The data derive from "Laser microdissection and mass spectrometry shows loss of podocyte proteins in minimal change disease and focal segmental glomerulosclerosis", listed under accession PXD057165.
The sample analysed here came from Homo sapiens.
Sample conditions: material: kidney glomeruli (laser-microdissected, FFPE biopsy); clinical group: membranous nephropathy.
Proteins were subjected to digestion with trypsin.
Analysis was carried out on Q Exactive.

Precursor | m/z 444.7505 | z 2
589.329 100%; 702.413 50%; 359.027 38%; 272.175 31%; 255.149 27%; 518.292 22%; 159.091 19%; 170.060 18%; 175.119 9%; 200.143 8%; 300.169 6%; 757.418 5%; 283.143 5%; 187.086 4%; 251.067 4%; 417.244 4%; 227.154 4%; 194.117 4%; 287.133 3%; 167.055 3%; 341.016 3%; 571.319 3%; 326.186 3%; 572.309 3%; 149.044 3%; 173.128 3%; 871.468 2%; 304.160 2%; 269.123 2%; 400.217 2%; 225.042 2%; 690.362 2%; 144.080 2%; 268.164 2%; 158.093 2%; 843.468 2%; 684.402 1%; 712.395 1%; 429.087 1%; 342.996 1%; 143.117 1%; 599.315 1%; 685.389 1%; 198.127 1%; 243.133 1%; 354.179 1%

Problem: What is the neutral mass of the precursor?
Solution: It is 887.486 Da, since (m/z − 1.00728) × 2 gives that value.

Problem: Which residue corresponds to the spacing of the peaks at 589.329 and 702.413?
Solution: Between the peaks lies a gap of 113.084, matching leucine or isoleucine (L/I), for which the residue mass is 113.084.

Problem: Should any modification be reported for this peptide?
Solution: Nope.

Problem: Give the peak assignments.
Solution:
y1 175.119
y2 304.160
y3 417.244
y4 518.292
y5 589.329
y6 702.413
b2 300.169
y1-NH3 158.093
y2-NH3 287.133
y3-NH3 400.217
y5-H2O 571.319
y6-H2O 684.402
y6-NH3 685.389
a2 272.175
int(IE) 243.133
Imm-W 159.091

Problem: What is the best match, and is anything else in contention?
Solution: WLATIER (very strong)